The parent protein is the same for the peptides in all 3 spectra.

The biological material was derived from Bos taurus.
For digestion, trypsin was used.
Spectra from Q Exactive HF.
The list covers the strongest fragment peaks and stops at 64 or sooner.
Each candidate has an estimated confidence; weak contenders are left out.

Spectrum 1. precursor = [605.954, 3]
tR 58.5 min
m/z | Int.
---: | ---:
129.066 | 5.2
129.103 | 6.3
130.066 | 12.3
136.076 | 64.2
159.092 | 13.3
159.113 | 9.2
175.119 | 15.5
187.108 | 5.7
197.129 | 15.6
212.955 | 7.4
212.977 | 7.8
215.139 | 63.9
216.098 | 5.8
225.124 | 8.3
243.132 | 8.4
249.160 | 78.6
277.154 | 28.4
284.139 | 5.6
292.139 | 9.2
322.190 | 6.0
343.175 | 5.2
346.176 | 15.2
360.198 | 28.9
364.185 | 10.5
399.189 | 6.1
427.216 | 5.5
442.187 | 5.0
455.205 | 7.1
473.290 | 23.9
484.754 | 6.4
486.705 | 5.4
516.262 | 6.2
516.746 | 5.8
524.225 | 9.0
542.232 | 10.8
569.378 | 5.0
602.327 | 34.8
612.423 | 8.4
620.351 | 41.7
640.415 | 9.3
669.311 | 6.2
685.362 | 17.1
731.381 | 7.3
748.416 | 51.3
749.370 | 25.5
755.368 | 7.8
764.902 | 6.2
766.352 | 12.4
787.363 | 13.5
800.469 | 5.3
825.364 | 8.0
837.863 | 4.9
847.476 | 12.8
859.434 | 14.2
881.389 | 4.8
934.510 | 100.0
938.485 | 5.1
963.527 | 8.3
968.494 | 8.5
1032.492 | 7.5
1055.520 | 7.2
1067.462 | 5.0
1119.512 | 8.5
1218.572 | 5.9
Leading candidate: ELPGHYSPWM[+15.9949]EIANR
Confidence in the match: almost certain
Annotated peaks: 136.076: immonium Y, 159.092: immonium W, 175.119: y(1), 215.139: a(2), 225.124: b(2)-H2O, 243.132: b(2), 292.139: int(PGH), 343.175: y(3)-NH3, 360.198: y(3), 455.205: int(PGHY), 473.290: y(4), 484.754: y(8)-CH4SO²⁺, 516.262: b(5)-H2O, 516.746: y(8)²⁺, 542.232: int(PGHYS), 602.327: y(5), 685.362: y(6)-CH4SO, 749.370: y(6), 755.368: y(13)-CH4SO²⁺, 766.352: b(7)-H2O, 787.363: y(13)²⁺, 968.494: y(8)-CH4SO, 1032.492: y(8), 1055.520: y(9)-CH4SO, 1119.512: y(9)
Likely co-fragmented peptide: YLSVQGQLFR/2 at m/z 605.83, with 277.154: b(2), 364.185: b(3), 620.351: y(5), 847.476: y(7), 934.510: y(8)

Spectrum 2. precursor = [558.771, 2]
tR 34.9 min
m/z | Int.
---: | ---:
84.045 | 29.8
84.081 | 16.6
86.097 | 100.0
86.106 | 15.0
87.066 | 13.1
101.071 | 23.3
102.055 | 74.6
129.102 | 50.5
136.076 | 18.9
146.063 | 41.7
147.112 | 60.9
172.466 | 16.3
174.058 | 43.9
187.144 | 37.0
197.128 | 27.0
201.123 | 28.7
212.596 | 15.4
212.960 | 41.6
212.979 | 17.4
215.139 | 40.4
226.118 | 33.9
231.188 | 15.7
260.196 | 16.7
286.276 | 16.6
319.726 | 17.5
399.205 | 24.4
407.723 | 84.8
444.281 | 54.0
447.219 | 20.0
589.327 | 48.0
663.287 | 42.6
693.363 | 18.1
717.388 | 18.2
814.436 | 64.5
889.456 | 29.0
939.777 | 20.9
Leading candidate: [+42.0106]-MEPQSQNLK
Confidence in the match: almost certain
Annotated peaks: 84.045: immonium E-H2O, 84.081: immonium K-NH3, 86.097: immonium L/I, 101.071: immonium Q, 102.055: immonium E, 129.102: y(1)-H2O, 146.063: a(1), 147.112: y(1), 174.058: b(1), 226.118: int(PQ), 260.196: y(2), 399.205: y(7)-NH3²⁺, 407.723: y(7)²⁺, 589.327: y(5), 717.388: y(6), 814.436: y(7)

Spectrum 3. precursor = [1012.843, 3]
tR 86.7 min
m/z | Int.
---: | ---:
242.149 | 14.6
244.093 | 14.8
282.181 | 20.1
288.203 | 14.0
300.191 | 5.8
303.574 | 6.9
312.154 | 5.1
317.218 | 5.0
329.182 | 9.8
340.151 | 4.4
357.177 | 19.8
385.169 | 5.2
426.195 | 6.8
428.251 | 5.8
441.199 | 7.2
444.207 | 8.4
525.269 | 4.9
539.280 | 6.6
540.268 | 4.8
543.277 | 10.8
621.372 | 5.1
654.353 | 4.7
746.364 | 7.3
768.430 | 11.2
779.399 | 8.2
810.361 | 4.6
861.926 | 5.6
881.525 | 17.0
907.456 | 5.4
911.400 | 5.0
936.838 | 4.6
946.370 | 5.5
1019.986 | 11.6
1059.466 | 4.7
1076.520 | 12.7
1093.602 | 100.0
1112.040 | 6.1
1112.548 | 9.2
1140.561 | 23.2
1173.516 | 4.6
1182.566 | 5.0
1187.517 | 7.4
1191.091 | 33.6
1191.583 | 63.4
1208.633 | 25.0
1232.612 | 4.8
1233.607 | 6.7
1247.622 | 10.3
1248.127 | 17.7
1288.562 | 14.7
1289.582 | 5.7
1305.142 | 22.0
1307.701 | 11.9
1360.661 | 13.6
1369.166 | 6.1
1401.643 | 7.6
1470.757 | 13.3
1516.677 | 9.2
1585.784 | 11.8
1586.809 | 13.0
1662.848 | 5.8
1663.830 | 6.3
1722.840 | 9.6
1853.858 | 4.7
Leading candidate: VSIQDITGALGQMHDYVDPDIFYAVIR
Confidence in the match: almost certain
Annotated peaks: 242.149: int(IQ), 244.093: int(QD), 282.181: b(3)-H2O, 288.203: y(2), 300.191: b(3), 312.154: int(VDP), 329.182: int(SIQ), 357.177: int(IQD), 428.251: b(4), 441.199: int(DPDI), 444.207: int(SIQD), 525.269: b(5)-H2O, 543.277: b(5), 621.372: y(5), 654.353: y(11)²⁺, 768.430: y(6), 861.926: y(14)²⁺, 881.525: y(7), 1019.986: y(17)²⁺, 1076.520: y(18)²⁺, 1093.602: y(9), 1112.040: y(19)²⁺, 1112.548: y(19)²⁺+i, 1140.561: y(20)²⁺, 1182.566: y(21)-NH3²⁺, 1191.091: y(21)²⁺, 1191.583: y(10)-NH3, 1208.633: y(10), 1247.622: y(22)²⁺, 1248.127: y(22)²⁺+i, 1305.142: y(23)²⁺, 1307.701: y(11), 1360.661: y(24)-NH3²⁺, 1369.166: y(24)²⁺, 1470.757: y(12), 1585.784: y(13), 1722.840: y(14), 1853.858: y(15)

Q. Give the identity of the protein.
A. Indoleamine 2,3-dioxygenase 2 (IDO2, E1BPE1).

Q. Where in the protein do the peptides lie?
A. MEPQSQNLK (1-9), ELPGHYSPWMEIANR (35-49), VSIQDITGALGQMHDYVDPDIFYAVIR (209-235).

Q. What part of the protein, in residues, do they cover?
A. Covered: 51 of 407 residues = 13%.